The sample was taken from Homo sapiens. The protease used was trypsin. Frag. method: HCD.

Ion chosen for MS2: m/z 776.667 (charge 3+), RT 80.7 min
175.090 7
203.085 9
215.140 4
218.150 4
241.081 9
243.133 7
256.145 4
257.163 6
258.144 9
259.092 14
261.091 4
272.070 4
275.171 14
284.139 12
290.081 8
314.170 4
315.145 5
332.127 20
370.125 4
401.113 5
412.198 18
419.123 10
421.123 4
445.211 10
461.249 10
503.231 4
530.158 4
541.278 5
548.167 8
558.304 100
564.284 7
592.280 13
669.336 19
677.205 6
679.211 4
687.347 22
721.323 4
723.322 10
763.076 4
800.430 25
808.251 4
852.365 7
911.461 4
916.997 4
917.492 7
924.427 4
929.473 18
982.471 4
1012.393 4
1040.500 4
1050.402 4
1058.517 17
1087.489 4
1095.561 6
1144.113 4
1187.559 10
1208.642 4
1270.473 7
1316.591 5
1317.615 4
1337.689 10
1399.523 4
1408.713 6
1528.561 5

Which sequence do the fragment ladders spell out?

Charge 3+ and m/z 776.667 put the neutral mass of the precursor at 2326.979 Da.

y series (read from the C-terminus; start 19.018, water plus a proton):
y2 275.171: +256.153 = a gap that may be K + Q (this step gives no order)
y3 461.249: +186.078 = W
y4 558.304: +97.055 = P
y5 687.347: +129.043 = E
y6 800.430: +113.083 = L/I
y7 929.473: +129.043 = E
y8 1058.517: +129.044 = E
y9 1187.559: +129.042 = E
y10 1316.591: +129.032 = E
Taking the last y ion from MH+ leaves 1011.40 = an unread stretch

Series: b; read from: N-terminus; start: a proton (1.007):
b2 203.085: +202.078 = a gap that may be A + M, or D + S, or T + T (this step gives no order)
b3 332.127: +129.042 = E
b4 445.211: +113.084 = L/I
b5 592.280: +147.069 = F
b6 723.322: +131.042 = M
b7 852.365: +129.043 = E
b8 1012.393: +160.028 = C(+57.02)
b10 1270.473: +258.080 = perhaps E + E
b11 1399.523: +129.050 = E
b12 1528.561: +129.038 = E

Reading, N- to C-terminus: (202.078 Da)ELFMEC[+57.0215]EEEELEPW(256.153 Da) (unresolved stretches are given as masses). I and L are not distinguished.

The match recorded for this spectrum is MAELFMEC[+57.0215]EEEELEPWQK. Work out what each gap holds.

MA weighs 202.078, for the gap of 202.078.
QK weighs 256.154, for the gap of 256.153.
Peptide mass: 2326.980 Da (calculated).

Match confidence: 99%
Fragment annotation: y4 558.304, y6 800.430, y5 687.347, b3 332.127, y5-H2O 669.336, y7 929.473, int(PWQ) 412.198, y8 1058.517, y2 275.171, int(EE) 259.092, b5 592.280, int(PW) 284.139, b6 723.322, y9 1187.559, int(EC[+57.0215]E) 419.123, y3 461.249, b4 445.211, b2 203.085, int(EE-H2O) 241.081, y2-NH3 258.144, int(EC[+57.0215]) 290.081, int(EC[+57.0215]EE) 548.167, b7 852.365, a2 175.090, int(EL) 243.133, a5 564.284, b10 1270.473, y2-H2O 257.163, int(EC[+57.0215]E-H2O) 401.113, int(WQ) 315.145, b12 1528.561, y4-NH3 541.278, y10 1316.591, int(AEL) 314.170, int(EC[+57.0215]-H2O) 272.070, b11 1399.523, int(MEC[+57.0215]) 421.123, int(EL-CO) 215.140, int(PW-CO) 256.145, y7-H2O 911.461, int(ME) 261.091, y8-H2O 1040.500, b8 1012.393